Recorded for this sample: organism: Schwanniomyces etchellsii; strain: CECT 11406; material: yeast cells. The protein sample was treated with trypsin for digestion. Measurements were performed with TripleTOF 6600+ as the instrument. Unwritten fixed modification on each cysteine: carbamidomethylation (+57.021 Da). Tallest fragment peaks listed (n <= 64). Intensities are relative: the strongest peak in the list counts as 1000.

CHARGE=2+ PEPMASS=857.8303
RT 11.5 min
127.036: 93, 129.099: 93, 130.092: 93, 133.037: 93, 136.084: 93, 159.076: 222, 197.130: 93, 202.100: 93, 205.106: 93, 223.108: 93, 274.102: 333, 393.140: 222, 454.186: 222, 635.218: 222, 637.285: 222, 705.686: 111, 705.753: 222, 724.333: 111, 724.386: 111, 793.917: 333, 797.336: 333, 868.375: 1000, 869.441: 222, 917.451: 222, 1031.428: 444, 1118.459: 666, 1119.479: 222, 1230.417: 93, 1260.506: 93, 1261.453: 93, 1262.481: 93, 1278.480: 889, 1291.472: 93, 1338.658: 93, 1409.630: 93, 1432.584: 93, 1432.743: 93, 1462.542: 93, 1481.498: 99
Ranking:
- EGSYCSYACQSGMSK	0.99
Elemental formula: C68H103N19O27S3
Theoretical neutral mass: 1713.6433 Da
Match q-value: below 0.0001
Observed mass: 1713.646 Da
Stretches of unproven order: E1-S3, Q10-M13, S14-K15
Assignments: 159.08 -> a2, 274.10 -> b3, 637.29 -> y6, 797.34 -> y7, 868.38 -> y8, 1031.43 -> y9, 1118.46 -> y10, 1260.51 -> y11-H2O, 1261.45 -> y11-NH3, 1278.48 -> y11, 1481.50 -> b13